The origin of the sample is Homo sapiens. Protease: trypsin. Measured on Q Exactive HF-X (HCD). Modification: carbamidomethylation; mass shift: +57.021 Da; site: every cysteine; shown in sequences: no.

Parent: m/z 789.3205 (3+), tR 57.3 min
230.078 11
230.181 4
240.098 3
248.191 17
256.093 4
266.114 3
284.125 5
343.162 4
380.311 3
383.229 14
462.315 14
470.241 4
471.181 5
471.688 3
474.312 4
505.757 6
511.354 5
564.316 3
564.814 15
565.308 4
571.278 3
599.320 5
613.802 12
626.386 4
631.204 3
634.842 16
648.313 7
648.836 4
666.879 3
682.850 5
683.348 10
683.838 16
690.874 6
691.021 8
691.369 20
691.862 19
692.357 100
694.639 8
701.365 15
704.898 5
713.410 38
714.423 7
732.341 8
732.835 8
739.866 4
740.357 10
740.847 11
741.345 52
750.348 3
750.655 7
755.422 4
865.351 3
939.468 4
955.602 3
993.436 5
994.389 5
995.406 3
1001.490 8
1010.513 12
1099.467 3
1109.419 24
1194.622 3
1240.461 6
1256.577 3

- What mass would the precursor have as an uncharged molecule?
  2364.940 Da [(m/z − 1.00728) × 3].

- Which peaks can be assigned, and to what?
  248.191,y2 +PK(+4.03)
380.311,y3 +K(+4.03)
511.354,y4 +M
626.386,y5 +D
755.422,y6 +E
284.125,b3 +EGP
230.181,y2-H2O
939.468,y8-H3PO4
470.241,y8-H3PO4²⁺
1010.513,y9-H3PO4
505.757,y9-H3PO4²⁺
571.278,y10-H3PO4²⁺
1256.577,y11-H3PO4
266.114,b3-H2O
865.351,b8-H2O
994.389,b9-H2O
1109.419,b10-H2O
1240.461,b11-H2O

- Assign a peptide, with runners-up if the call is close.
  EGPGEEHFEDMAS(+79.97)DEDMK(+4.03)PK(+4.03)
Estimated confidence: near certain, 99%